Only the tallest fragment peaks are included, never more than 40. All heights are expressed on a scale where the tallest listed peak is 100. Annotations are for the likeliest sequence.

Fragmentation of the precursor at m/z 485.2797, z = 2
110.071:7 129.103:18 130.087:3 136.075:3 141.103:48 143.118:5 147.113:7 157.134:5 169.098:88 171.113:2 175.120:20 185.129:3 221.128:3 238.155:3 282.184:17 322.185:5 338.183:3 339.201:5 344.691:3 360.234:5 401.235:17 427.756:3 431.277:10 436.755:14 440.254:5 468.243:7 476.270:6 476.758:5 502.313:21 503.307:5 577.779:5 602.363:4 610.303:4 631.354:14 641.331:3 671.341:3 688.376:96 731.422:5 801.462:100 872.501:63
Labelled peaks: 141.103 a2, 143.118 int LG-CO, 157.134 int AL-CO, 169.098 b2, 171.113 int LG, 175.120 y1, 185.129 int AL, 282.184 b3, 339.201 b4, 344.691 y7++, 360.234 y3, 401.235 y8++, 431.277 y4, 436.755 y9++, 440.254 a5, 468.243 b5, 476.270 precursor-H2O++, 502.313 y5, 631.354 y6, 671.341 y7-NH3, 688.376 y7, 801.462 y8, 872.501 y9
Suggested sequence: PALGEAAGKR
Assignment confidence: very high, 99%
Chemical formula: C41H72N14O13 | Cleavages seen: 8 of 9 | Protein: Protein MutL (DEACI_0130, A0A8S0WKN9) | Organism: Acididesulfobacillus acetoxydans | Observed mass: 968.545 Da | Specificity: one end was not made by the enzyme | Order not shown by the fragments: G8-K9

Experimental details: Sample species: Acididesulfobacillus acetoxydans. Sample conditions: strain: DSM 29876; material: cells; medium: anoxic basal medium with glycerol and yeast extract; time: mid-exponential phase; treatment: sulfate as electron acceptor (20 mM sulfate). Digestion protease: trypsin. Mass spectrometer Orbitrap Exploris 480, fragmentation HCD.